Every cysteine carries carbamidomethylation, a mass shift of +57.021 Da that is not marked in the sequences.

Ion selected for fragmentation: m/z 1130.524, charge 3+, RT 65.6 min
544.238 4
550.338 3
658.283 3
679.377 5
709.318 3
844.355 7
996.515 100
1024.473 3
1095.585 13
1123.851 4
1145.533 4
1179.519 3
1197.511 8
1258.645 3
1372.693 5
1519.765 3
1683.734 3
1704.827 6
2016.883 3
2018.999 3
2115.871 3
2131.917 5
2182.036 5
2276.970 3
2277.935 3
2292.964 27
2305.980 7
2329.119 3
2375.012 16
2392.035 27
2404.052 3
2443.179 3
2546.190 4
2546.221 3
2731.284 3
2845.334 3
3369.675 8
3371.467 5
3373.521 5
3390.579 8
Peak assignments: {"y4": 550.338, "y5": 679.377, "y8": 996.515, "y9": 1095.585, "y10": 1258.645, "y11": 1372.693, "y12": 1519.765, "y14": 1704.827, "y17": 2018.999, "y18": 2182.036, "y19": 2329.119, "y22": 2731.284, "y23": 2845.334, "b5": 544.238, "b6": 658.283, "b7": 844.355, "b17": 2016.883, "b19-17": 2276.970, "b20-18": 2375.012, "int. PGYEYV": 709.318}
Proposed peptide: ETQNANWTN[Deamidated]FYSNIQGFNYVPGYEYVLR at M+1
Confidence: very likely
Mods: deamidation on N9
Elemental formula: C156H214N38O48
Explained intensity: 59%
Bond coverage: 14 of 27
Species: Chryseobacterium nematophagum
Neutral mass: 3388.550 Da (M+1 peak)
Order not fixed by the main ion series: E1-A5, T8-N9, S12-I14, Q15-G16, P21-Y23, Y25-R28

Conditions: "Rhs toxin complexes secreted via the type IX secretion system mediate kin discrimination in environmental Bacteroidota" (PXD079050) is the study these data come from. Sample source (organism): Chryseobacterium nematophagum. The sample: material: culture supernatant (secreted proteins); genotype: wild type; time: overnight culture; extract: TCA precipitation. Peptides were produced with trypsin as the protease. The instrument was timsTOF HT.